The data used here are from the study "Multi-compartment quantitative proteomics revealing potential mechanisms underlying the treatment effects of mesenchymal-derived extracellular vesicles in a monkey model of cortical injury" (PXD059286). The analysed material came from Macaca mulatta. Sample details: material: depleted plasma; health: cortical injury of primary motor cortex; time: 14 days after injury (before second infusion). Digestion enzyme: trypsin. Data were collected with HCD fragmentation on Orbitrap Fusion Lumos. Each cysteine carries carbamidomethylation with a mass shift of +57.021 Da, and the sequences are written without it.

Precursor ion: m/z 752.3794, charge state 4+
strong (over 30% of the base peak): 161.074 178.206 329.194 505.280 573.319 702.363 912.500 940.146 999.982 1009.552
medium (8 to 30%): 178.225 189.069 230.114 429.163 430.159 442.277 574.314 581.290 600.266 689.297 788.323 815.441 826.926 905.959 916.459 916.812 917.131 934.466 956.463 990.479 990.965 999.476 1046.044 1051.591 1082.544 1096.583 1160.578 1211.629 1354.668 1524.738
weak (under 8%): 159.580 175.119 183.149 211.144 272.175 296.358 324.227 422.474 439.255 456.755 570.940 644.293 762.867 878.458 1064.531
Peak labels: [(161.074, "a2+"), (175.119, "y1+"), (183.149, "internal-PI-CO"), (189.069, "b2+"), (211.144, "internal-PI"), (272.175, "y2+"), (324.227, "internal-PII"), (329.194, "y3+"), (429.163, "internal-PSED"), (430.159, "internal-ADQD"), (439.255, "internal-PIID"), (442.277, "y4+"), (456.755, "y8++"), (505.280, "y9++"), (573.319, "y5+"), (702.363, "y6+"), (762.867, "y14++"), (788.323, "b8+"), (815.441, "y7+"), (826.926, "y15++"), (912.500, "y8+"), (916.459, "y25+++"), (940.146, "y26+++"), (990.479, "b19-H2O++"), (990.965, "b19-NH3++"), (999.476, "b19++"), (999.982, "b19++ M+1"), (1009.552, "y9+"), (1046.044, "y19++"), (1096.583, "y10+"), (1354.668, "b13+"), (1524.738, "y14+")]
Peptide candidates:
- GMADQDGLKPIIDKPSEDSPPLEMLGPR - very high, 99%
Modifications: none
Molecular formula: C129H212N34O44S2
Error: +1.6 ppm
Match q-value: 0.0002
Protein: Inter-alpha-trypsin inhibitor heavy chain H1 (ITIH1, F7GAT9)
Species: Macaca mulatta
Measured neutral mass: 3005.488 Da
Order not shown by the fragments: G1-M2, D4-L8, P10-D13, P15-D18